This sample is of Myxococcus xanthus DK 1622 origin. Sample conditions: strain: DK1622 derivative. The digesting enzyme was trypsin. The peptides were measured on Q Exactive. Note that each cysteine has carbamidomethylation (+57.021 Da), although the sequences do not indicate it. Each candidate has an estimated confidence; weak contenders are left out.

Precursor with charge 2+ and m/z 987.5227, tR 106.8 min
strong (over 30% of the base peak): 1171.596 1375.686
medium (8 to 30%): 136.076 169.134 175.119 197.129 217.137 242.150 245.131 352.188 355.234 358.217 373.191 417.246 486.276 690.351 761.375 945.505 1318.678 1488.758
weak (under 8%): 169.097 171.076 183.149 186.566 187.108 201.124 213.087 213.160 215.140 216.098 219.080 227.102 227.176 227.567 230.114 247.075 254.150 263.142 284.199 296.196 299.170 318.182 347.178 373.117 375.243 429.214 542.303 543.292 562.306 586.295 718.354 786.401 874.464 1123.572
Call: LMLQLGFPEALATGDLER
Probability: 0.99
Other possibilities: none found
Elemental formula: C88H144N22O27S; Monoisotopic mass: 1973.0292 Da; Precursor error: +0.8 ppm; Bond coverage: 12 of 17; Protein's organism: Myxococcus xanthus
Identified fragments:
1171.596  y11+
1375.686  y13+
245.131  b2+
242.150  internal-LQ
217.137  a2+
175.119  y1+
1318.678  y12+
1488.758  y14+
358.217  b3+
373.191  internal-MLQ
690.351  y6+
945.505  y9+
761.375  y7+
417.246  y3+
486.276  b4+
355.234  internal-LQL
318.182  internal-LGF
586.295  y11++
227.102  internal-PE
299.170  internal-QLG
874.464  y8+
230.114  internal-ATG